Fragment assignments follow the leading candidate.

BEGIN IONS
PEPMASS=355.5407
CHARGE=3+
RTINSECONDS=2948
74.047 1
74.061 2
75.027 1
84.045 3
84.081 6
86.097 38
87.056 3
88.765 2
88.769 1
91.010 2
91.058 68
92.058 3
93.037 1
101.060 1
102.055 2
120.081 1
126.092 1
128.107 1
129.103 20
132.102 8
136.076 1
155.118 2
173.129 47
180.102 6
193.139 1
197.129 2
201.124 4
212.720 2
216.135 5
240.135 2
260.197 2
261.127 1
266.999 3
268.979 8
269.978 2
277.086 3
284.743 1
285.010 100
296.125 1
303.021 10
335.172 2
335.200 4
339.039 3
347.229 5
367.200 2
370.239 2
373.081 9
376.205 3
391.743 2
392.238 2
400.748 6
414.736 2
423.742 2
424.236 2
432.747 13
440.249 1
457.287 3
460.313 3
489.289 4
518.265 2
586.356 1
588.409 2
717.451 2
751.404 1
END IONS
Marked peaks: y1 +L 132.10; y2 +K 260.20; y3 +S 347.23; y4 +I 460.31; y5 +K 588.41; y6 +E 717.45; y7++ +M[Oxidation] 432.75; y8++ +L 489.29; b2 +SL 201.12; y7-CH4SO++ 400.75; y7-H2O++ 423.74; y7-NH3++ 424.24; y8-CH4SO++ 457.29; a2 173.13; int(LM[Oxidation]EK) 518.27; imm. E-H2O 84.05; imm. K-NH3 84.08; imm. L/I 86.10; imm. E 102.06
Likeliest peptide: SLM[Oxidation]EKISKL
P(correct): 99%
Mods: oxidation on M3; Calculated monoisotopic mass: 1063.5947 Da; Matched intensity: 34%; Backbone bonds with an ion: 8 of 8; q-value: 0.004; Source protein: Dynamin-binding protein (DNMBP, Q6XZF7); Location: 984-992; Organism: Homo sapiens; Stretches of unproven order: none

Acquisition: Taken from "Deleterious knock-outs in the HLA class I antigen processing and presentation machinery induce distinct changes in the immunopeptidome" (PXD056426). The analysed material came from Homo sapiens. Conditions of this sample: strain: HAP1; material: cultured cells; extract: HLA class I immunopeptides (W6/32 immunoprecipitation). Protease treatment was omitted before the peptides were measured. The fragmentation method was HCD, and the measurements were made on Q Exactive HF.